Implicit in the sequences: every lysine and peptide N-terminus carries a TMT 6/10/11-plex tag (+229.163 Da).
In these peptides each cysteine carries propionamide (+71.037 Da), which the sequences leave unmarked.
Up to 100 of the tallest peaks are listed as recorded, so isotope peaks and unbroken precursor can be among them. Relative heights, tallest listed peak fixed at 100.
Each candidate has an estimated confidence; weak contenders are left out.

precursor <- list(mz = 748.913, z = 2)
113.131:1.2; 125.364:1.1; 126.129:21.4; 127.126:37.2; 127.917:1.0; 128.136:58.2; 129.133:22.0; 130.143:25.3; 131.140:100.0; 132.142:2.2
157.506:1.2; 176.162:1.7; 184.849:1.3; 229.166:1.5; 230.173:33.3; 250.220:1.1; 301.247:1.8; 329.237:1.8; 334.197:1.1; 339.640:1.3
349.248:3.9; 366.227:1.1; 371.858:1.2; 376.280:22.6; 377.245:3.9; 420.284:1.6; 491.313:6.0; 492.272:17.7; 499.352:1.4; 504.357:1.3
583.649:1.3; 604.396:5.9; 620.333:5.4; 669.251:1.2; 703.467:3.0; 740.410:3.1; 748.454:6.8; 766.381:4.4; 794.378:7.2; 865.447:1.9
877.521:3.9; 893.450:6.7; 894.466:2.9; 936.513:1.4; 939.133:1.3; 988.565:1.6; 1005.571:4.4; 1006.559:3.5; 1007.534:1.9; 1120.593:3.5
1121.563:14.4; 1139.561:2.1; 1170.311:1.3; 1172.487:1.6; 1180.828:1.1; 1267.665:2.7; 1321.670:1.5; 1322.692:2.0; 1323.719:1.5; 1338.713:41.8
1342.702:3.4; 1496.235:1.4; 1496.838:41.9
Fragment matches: {"376.280": "y1", "491.313": "y2", "604.396": "y3", "703.467": "y4", "877.521": "y5", "1005.571": "y6", "1120.593": "y7", "377.245": "b1", "492.272": "b2", "620.333": "b3", "794.378": "b4", "893.450": "b5", "1121.563": "b7", "349.248": "a1", "766.381": "a4", "740.410": "precursor-NH3 2+", "1496.838": "precursor", "230.173": "intact tag", "126.129": "reporter", "127.126": "reporter", "128.136": "reporter", "129.133": "reporter", "130.143": "reporter", "131.140": "reporter", "132.142": "reporter isotope"}
Interpretation: FDQCVLDK [near certain, 99%]
Formula: C61[13C]8H111N13[15N]2O19S
Calculated mass: 1495.8110 Da
Matched intensity: 81%
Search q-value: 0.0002
Residues whose order the peaks leave open: none

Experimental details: Species of origin: Mus musculus. Recorded for this sample: material: brain myelin; mixed conditions: wild type and FA2H knockout at 6, 13 and 17 months. The peptides come from proteins digested with trypsin. The instrument used was LTQ Orbitrap Velos. Peaks come from MaxQuant's processed lists, in which most multiply charged fragments are given as 1+.